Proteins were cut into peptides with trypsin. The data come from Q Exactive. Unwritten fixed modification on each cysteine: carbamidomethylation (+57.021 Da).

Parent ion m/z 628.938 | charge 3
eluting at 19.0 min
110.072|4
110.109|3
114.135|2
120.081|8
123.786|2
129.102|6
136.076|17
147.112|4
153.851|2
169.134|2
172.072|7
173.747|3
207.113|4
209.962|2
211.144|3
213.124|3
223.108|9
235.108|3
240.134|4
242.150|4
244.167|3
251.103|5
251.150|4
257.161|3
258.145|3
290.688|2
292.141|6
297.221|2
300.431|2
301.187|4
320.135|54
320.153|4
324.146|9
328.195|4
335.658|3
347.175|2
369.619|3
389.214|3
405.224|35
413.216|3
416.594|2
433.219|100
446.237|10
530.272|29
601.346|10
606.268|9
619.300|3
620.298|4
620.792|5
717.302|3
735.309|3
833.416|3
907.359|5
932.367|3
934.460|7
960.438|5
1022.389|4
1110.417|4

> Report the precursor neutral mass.
First m/z − 1.00728, then × 3: 1883.792 Da.

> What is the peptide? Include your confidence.
GNIQLSYSDGDECGGGQK (99%)

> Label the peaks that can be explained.
147.112 [y1 +K] | 389.214 [y4 +GGQ] | 446.237 [y5 +G] | 606.268 [y6 +C] | 735.309 [y7 +E] | 907.359 [y9 +GD] | 1022.389 [y10 +D] | 172.072 [b2 +GN] | 413.216 [b4 +IQ] | 129.102 [y1-H2O] | 258.145 [y2-NH3] | 717.302 [y7-H2O] | 960.438 [b9-H2O] | 257.161 [a3] | 136.076 [imm Y]

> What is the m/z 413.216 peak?
m/z 413.216 is b4: the first 4 residues (GNIQ), charge 1+.

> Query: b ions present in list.
b2 and b4.